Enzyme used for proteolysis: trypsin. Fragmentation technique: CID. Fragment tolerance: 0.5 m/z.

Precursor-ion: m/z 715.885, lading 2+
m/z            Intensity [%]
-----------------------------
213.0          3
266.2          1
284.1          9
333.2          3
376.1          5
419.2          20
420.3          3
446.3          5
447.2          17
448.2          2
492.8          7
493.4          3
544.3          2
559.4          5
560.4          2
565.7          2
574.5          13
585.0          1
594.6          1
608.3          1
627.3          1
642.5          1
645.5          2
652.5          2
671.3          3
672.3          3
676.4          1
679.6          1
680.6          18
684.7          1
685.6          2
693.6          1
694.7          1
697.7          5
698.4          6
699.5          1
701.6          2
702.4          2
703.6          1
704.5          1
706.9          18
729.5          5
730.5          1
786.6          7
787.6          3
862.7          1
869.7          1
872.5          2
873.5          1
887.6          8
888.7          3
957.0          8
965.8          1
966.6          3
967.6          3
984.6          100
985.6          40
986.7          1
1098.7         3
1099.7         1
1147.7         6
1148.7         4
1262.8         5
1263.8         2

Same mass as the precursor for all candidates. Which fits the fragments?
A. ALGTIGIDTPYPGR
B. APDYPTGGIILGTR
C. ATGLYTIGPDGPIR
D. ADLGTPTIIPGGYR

Option B: APDYPTGGIILGTR. b and y ion matches: 2 for A, 20 for B, 2 for C and 1 for D.

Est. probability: 99%
Annotation:
mz,ion
284.1,b3
333.2,y3
419.2,a4
446.3,y4
447.2,b4
448.2,b4 M+1
492.8,y10(2+)
559.4,y5
560.4,y5 M+1
574.5,y11(2+)
680.6,y13(2+)
706.9,precursor-H2O(2+)
729.5,y7
730.5,y7 M+1
786.6,y8
787.6,y8 M+1
872.5,b9
873.5,b9 M+1
887.6,y9
888.7,y9 M+1
966.6,y10-H2O
984.6,y10
1098.7,b11
1099.7,b11 M+1
1147.7,y11
1148.7,y11 M+1
1262.8,y12
1263.8,y12 M+1